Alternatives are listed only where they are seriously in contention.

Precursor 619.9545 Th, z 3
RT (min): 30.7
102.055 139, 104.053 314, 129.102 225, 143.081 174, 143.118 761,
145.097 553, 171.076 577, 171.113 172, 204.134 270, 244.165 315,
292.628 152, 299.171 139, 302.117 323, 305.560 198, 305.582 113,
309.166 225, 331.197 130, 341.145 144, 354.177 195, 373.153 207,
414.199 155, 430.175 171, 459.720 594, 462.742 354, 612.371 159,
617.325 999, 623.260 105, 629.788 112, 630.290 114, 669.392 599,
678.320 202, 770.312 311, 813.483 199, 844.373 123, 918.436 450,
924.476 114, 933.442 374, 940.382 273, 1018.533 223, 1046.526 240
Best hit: GIP[+15.9949]GMAGPGGEP[+15.9949]GMP[+15.9949]GKDGK (30%); else something unlisted (70%)
Measured neutral mass: 1856.842 Da
Annotation:
102.055  immonium E
104.053  immonium M
129.102  y1-H2O
143.118  a2
171.113  b2
204.134  y2
299.171  int. P[+15.9949]GK
302.117  int. P[+15.9949]GM
309.166  y6²⁺
341.145  int. PGGE
373.153  int. P[+15.9949]GMA
414.199  int. P[+15.9949]GKD
430.175  int. P[+15.9949]GMAG
459.720  y9²⁺
617.325  y6
629.788  y13²⁺
630.290  y13²⁺ iso1
844.373  y18²⁺
918.436  y9

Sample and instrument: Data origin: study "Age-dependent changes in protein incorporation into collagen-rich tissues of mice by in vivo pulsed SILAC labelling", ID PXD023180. Source organism: Mus musculus. Conditions of this sample: treatment: pulsed SILAC heavy lysine diet. The digest was prepared with trypsin. These are HCD spectra.